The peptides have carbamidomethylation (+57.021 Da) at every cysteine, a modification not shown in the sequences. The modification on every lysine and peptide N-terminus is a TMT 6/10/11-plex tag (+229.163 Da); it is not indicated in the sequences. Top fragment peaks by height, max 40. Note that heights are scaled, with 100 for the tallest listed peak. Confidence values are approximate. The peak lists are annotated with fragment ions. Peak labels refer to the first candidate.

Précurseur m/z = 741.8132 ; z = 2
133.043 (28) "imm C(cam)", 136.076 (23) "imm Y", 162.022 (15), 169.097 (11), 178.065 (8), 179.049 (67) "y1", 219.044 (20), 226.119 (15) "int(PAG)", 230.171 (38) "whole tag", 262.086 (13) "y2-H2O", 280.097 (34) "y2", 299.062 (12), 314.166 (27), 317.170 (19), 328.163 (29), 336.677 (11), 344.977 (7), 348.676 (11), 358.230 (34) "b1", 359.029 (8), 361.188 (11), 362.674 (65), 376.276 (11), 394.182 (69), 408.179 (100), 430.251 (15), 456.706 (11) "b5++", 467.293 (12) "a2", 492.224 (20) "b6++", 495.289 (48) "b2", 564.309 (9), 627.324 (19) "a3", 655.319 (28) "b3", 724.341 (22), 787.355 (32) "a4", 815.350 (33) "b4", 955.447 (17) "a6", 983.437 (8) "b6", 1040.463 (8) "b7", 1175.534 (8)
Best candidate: QHCCPAGYTC
Posterior probability: 99%
Also possible: nothing close
PTMs: only the fixed ones | Chemical formula: C57[13C]4H92N17[15N]O19S3 | Intensity explained: 50% | Bonds covered: 9 of 9 | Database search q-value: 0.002 | Protein match: Progranulin (Grn, P28798) | Species: Mus musculus | Precursor neutral mass: 1481.612 Da

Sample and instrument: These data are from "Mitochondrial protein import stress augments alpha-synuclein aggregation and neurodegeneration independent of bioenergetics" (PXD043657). Source species: Mus musculus. Mouse model of Parkinson disease expressing A53T alpha-synuclein was compared with the same model carrying a mild mitochondrial protein import clogger (Ant1 mutant). Detergent-insoluble fractions of spinal cord were analysed by TMT proteomics to find co-aggregating mitochondrial proteins. The peptides result from digestion with trypsin. The instrument in this experiment was Orbitrap Fusion Lumos.